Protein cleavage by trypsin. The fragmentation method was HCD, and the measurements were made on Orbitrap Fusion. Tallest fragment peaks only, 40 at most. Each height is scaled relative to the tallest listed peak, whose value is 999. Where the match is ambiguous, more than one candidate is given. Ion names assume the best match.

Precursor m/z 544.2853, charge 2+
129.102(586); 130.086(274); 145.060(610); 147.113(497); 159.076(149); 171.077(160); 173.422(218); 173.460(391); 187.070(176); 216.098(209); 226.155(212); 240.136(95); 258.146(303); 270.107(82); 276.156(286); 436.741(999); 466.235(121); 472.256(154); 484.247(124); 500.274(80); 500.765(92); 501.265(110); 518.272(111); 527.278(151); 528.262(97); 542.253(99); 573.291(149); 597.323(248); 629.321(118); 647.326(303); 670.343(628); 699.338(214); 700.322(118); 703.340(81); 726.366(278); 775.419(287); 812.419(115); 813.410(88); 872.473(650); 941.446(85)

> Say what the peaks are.
ion	m/z
y1	147.11
y2	276.16
y4	518.27
y5	647.33
y6	775.42
y7	872.47
y7++	436.74
y8++	472.26
y9++	500.77
b2	145.06
b3	216.10
b7	699.34
b8	812.42
b9	941.45
y1-H2O	129.10
y1-NH3	130.09
y2-H2O	258.15
y4-H2O	500.27
y4-NH3	501.27
y5-H2O	629.32
int PK	226.16
int PKEEI	597.32
int PKEEIE	726.37

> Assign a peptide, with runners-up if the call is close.
SGAPKEEIEK
Estimated probability: 99%

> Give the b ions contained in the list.
b2, b3, b7, b8 and b9.